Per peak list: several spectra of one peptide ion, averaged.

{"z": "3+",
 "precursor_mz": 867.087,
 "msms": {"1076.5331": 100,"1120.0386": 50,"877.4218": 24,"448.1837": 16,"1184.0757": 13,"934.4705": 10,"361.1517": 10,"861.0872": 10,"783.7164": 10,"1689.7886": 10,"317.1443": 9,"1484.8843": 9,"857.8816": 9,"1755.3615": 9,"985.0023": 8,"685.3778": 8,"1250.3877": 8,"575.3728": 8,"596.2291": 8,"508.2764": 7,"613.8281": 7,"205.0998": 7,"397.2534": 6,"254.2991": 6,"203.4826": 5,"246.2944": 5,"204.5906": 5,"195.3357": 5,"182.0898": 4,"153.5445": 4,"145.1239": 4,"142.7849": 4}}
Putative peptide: MTQSPSTLSASVGDRVTITC[Carbamidomethyl]SASSR (prob. 60%)
Ion assignments:
a2: 205.10
int. TQS: 317.14
b3: 361.15
b4: 448.18
y17^2: 877.42
y21^2: 1076.53
y22^2: 1120.04
y23^2: 1184.08

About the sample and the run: The spectra were recorded with HCD fragmentation.